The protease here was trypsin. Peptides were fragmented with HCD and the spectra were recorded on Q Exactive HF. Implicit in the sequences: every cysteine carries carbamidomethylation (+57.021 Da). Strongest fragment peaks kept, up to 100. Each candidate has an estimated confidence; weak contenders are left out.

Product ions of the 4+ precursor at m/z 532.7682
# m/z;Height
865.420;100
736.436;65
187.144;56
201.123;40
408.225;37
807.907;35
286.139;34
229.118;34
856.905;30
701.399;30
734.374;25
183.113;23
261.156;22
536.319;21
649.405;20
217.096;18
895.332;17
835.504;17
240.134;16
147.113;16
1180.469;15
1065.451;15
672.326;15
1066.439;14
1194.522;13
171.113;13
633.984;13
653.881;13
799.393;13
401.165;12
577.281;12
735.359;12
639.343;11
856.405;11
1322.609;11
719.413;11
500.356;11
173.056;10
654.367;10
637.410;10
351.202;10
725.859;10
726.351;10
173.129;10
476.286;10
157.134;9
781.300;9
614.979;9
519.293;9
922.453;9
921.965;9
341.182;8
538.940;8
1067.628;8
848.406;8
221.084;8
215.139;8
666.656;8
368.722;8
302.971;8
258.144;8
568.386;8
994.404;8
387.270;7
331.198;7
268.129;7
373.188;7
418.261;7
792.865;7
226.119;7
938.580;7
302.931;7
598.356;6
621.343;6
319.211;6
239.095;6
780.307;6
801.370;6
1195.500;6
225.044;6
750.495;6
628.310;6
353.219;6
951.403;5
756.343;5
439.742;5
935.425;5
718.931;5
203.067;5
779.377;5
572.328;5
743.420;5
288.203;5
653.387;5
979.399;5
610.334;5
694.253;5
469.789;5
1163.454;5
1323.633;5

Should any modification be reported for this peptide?
No modifications to list.

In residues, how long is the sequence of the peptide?
18 residues in total.

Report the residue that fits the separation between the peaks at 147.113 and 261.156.
The gap is 114.043, which matches asparagine (N), residue mass 114.043.

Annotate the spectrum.
147.113 [y1 +K] | 261.156 [y2 +N] | 408.225 [y3 +F] | 536.319 [y4 +K] | 649.405 [y5 +L] | 736.436 [y6 +S] | 368.722 [y6(2+)] | 835.504 [y7 +V] | 734.374 [y12(2+)] | 807.907 [y13(2+) +F] | 538.940 [y13(3+)] | 865.420 [y14(2+) +D] | 577.281 [y14(3+)] | 921.965 [y15(2+) +L] | 614.979 [y15(3+)] | 633.984 [y16(3+) +G] | 672.326 [y17(3+) +D] | 229.118 [b2 +ID] | 286.139 [b3 +G] | 519.293 [y4-NH3] | 719.413 [y6-NH3] | 725.859 [y12-NH3(2+)] | 799.393 [y13-NH3(2+)] | 856.905 [y14-NH3(2+)] | 268.129 [b3-H2O] | 201.123 [a2] | 258.144 [a3] | 171.113 [int GL] | 173.056 [int DG] | 203.067 [int DS] | 401.165 [int DGLD] | 476.286 [int SLKF]

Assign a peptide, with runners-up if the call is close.
1. IDGLDFCRDSNVSLKFNK (confidence 0.99)

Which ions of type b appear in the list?
b2 and b3.

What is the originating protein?
Histone acetyltransferase KAT6A (KAT6A, Q92794), residues 387 to 404.

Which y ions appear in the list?
y1, y2, y3, y4, y5, y6, y7, y12, y13, y14, y15, y16 and y17.